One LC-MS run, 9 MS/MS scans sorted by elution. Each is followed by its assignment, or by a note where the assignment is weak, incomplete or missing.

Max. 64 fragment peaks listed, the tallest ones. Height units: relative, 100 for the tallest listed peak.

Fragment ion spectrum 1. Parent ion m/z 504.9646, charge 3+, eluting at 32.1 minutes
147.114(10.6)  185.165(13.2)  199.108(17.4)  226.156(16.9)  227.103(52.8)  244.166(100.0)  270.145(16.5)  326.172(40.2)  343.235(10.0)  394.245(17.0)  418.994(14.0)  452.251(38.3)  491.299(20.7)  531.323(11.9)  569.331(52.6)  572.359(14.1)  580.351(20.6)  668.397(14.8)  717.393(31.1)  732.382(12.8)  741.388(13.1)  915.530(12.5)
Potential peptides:
#1 KPEPPPAKVPEVPK (98%)
Fragment matches: 147.114 y1 +K; 244.166 y2 +P; 343.235 y3 +V; 569.331 y5 +PE; 668.397 y6 +V; 531.323 y10++; 226.156 b2 +KP; 452.251 b4 +EP; 717.393 b7 +PPA; 199.108 int. PE-CO; 227.103 int. PE; 326.172 int. VPE; 394.245 int. PPAK; 491.299 int. PPPAK

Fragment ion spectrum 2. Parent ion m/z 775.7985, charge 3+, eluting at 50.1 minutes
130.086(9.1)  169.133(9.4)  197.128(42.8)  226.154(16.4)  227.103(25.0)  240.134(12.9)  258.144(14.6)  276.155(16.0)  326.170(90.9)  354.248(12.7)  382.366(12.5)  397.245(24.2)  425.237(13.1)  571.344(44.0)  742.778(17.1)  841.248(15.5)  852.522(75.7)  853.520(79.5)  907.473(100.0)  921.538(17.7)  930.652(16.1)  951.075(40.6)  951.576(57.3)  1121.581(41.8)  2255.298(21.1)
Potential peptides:
#1 VPEVPKKPVIEEKPAIPVVEK (90%)
Fragment matches: 276.155 y2 +EK; 571.344 y5 +PVV; 852.522 y8 +PAI; 951.075 y17++; 742.778 y20+++ +PEV; 197.128 b2 +VP; 326.170 b3 +E; 425.237 b4 +V; 130.086 y1-NH3; 258.144 y2-H2O; 169.133 a2; 397.245 a4; 226.154 int. PK; 227.103 int. PE; 354.248 int. PKK; 853.520 y8 13C; 951.576 y17++ 13C

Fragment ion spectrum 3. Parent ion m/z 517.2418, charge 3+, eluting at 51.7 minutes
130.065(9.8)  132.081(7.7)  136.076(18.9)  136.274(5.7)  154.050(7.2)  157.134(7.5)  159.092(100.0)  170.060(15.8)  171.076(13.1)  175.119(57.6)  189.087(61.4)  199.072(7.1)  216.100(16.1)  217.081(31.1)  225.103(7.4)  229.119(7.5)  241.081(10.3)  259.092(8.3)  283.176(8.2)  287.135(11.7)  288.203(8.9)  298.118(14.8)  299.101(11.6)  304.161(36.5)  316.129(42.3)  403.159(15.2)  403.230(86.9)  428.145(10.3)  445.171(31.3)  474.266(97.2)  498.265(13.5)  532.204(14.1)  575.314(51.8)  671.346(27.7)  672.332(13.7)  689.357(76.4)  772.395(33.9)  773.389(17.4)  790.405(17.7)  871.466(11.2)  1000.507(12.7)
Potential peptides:
#1 SEWEEVTNTAVER (99%)
Fragment matches: 175.119 y1 +R; 304.161 y2 +E; 403.230 y3 +V; 474.266 y4 +A; 575.314 y5 +T; 689.357 y6 +N; 790.405 y7 +T; 217.081 b2 +SE; 403.159 b3 +W; 532.204 b4 +E; 287.135 y2-NH3; 671.346 y6-H2O; 672.332 y6-NH3; 772.395 y7-H2O; 871.466 y8-H2O; 1000.507 y9-H2O; 199.072 b2-H2O; 189.087 a2; 229.119 int. EV; 241.081 int. EE-H2O; 259.092 int. EE; 298.118 int. EW-H2O; 316.129 int. EW; 445.171 int. EWE; 159.092 immonium W

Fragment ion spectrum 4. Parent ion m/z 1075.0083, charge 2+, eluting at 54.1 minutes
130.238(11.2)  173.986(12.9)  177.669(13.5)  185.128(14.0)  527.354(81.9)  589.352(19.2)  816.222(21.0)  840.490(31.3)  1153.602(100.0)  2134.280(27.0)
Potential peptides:
#1 ALNQYGM[Oxidation]SDPSEPSEPVALK (60%)
Fragment matches: 527.354 y5; 840.490 y8 +PSE; 1153.602 y11 +PSE; 185.128 b2 +AL

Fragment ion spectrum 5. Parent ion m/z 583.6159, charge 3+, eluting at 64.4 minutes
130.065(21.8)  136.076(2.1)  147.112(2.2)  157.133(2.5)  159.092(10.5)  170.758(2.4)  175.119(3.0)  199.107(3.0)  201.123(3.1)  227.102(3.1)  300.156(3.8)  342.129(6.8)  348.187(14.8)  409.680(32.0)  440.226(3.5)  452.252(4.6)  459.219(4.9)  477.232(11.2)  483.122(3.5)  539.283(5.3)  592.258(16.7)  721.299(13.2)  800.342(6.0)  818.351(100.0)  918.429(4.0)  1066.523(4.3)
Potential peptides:
#1 TSVSLAWSVPEDEGGSK (90%)
Fragment matches: 147.112 y1 +K; 348.187 y4 +GGS; 477.232 y5 +E; 592.258 y6 +D; 721.299 y7 +E; 818.351 y8 +P; 409.680 y8++; 800.342 y8-H2O; 199.107 int. PE-CO; 201.123 int. SL; 227.102 int. PE; 342.129 int. PED; 159.092 immonium W

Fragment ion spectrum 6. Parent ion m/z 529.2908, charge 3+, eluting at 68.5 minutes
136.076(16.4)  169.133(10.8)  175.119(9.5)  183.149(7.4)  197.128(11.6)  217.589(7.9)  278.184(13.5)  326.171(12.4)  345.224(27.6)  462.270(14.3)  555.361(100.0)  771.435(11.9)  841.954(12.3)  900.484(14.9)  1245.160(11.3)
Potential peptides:
#1 YGLGVPVESEPIVAR (90%)
Fragment matches: 175.119 y1 +R; 345.224 y3 +VA; 555.361 y5 +PI; 278.184 y5++; 771.435 y7 +SE; 900.484 y8 +E; 169.133 int. VP-CO; 197.128 int. VP; 326.171 int. PVE; 136.076 immonium Y

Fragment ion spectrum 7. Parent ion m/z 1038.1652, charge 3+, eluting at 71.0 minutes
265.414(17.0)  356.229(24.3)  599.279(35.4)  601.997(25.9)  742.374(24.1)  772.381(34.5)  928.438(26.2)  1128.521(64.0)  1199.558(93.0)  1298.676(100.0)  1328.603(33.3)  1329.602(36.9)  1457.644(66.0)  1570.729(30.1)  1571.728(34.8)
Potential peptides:
#1 KQVEQEKC[Carbamidomethyl]ELQAALEEAEASLEHEEGK (45%)
#2 KQVEQEKC[Carbamidomethyl]EIQAALEEAEASLEHEEGK (45%)
Fragment matches for the first candidate: 599.279 y5; 928.438 y8 +SLE; 1128.521 y10 +EA; 1199.558 y11 +A; 1328.603 y12 +E; 1457.644 y13 +E; 1570.729 y14 +L; 356.229 b3 +KQV; 742.374 b6 +EQE; 1329.602 y12 13C; 1571.728 y14 13C

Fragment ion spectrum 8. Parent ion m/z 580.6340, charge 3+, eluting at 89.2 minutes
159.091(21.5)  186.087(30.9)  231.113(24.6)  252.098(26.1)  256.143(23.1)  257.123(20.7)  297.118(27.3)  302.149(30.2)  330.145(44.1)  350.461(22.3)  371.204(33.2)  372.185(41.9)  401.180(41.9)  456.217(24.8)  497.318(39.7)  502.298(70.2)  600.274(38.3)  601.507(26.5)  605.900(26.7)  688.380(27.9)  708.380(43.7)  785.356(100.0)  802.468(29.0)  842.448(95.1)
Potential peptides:
#1 [Gln->pyro-Glu]-QFAAQANAIGPWIQNK (90%)
Fragment matches: 502.298 y4; 688.380 y5 +W; 842.448 y7 +GP; 330.145 b3 +[Gln->pyro-Glu]-QFA; 401.180 b4 +A; 600.274 b6 +QA; 785.356 b8 +NA; 371.204 y3-H2O; 372.185 y3-NH3; 231.113 a2; 302.149 a3; 186.087 int. AN; 257.123 int. ANA; 159.091 immonium W

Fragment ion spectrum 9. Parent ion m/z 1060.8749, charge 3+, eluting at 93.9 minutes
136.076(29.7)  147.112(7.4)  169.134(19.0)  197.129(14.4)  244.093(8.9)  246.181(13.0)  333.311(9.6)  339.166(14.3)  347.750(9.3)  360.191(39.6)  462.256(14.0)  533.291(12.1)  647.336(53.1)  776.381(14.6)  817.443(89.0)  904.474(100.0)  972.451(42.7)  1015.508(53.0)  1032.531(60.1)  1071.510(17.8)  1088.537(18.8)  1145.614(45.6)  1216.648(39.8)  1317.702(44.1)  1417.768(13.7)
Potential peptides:
#1 ENLQNYNLVTDTPVYVTALQSGINASEVK (90%)
Fragment matches: 147.112 y1 +K; 246.181 y2 +V; 462.256 y4 +SE; 533.291 y5 +A; 647.336 y6 +N; 817.443 y8 +GI; 904.474 y9 +S; 1032.531 y10 +Q; 1145.614 y11 +L; 1216.648 y12 +A; 1317.702 y13 +T; 244.093 b2 +EN; 1088.537 b9; 1015.508 y10-NH3; 339.166 b3-H2O; 1071.510 b9-NH3; 169.134 int. PV-CO; 197.129 int. PV; 360.191 int. PVY; 136.076 immonium Y

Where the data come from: The sample was taken from Mus musculus. The sample: material: soleus muscle fiber sarcoplasm, laser-microdissected; extract: tryptic digest. Digestion was done with trypsin. Tandem mass spectra were obtained on Q Exactive.